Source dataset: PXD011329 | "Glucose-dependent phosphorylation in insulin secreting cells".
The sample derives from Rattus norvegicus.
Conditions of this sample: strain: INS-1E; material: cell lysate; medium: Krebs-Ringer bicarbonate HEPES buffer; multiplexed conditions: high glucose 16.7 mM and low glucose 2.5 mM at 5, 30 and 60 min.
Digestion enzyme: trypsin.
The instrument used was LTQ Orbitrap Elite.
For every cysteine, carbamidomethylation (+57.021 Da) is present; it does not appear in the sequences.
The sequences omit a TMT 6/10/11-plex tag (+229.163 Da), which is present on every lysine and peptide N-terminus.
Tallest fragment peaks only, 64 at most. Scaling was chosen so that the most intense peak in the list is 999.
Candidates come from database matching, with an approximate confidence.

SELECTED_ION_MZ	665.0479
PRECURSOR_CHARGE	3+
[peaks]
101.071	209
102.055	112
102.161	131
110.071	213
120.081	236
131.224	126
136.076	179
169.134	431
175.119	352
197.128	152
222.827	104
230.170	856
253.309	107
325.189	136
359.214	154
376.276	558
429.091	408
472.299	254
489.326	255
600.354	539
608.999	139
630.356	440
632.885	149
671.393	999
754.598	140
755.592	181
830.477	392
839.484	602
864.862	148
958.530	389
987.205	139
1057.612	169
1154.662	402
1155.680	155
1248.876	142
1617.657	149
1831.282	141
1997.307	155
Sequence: ELQAPAPVQSLGLLGDR 99%
Modified residues: only the fixed ones | Precursor error: +0.6 ppm | Intensity explained: 62% | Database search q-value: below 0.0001 | Source protein: non-specific serine/threonine protein kinase (Cdc42bpg, D3Z837) | Residues: 1227-1243 | Protein's organism: Rattus norvegicus | Precursor neutral mass: 1992.122 Da | Order not shown by the fragments: P5-A6, S10-L11, G12-D16
What each peak is: [(101.071, "imm Q"), (102.055, "imm E"), (169.134, "int. PV-28"), (175.119, "y1"), (197.128, "int. PV"), (230.170, "cleaved tag"), (325.189, "int. PVQ"), (359.214, "b1"), (472.299, "b2"), (600.354, "b3"), (630.356, "y6"), (671.393, "b4"), (830.477, "y8"), (839.484, "b6"), (958.530, "y9"), (1057.612, "y10"), (1154.662, "y11")]